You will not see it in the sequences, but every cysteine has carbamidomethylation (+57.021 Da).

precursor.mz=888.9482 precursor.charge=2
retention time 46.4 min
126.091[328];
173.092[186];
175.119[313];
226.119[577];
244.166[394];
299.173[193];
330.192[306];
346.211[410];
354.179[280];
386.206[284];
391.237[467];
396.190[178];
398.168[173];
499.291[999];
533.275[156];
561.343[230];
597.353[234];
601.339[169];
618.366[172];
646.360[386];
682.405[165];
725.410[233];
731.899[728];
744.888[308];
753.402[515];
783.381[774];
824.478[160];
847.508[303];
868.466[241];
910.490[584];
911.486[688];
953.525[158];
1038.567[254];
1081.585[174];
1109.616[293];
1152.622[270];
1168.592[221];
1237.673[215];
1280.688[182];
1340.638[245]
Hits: {"VLPQGDEQPTDLHTAR": 0.60}
Measured neutral mass: 1775.882 Da
Interpreted peaks:
y1 +R	175.12
y5	597.35
y8 +PTD	910.49

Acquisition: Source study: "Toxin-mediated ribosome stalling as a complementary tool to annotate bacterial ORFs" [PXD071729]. The sample was sourced from Mycobacterium tuberculosis H37Rv. Proteolysis: trypsin. The mass spectrometer used for acquisition was Orbitrap Eclipse.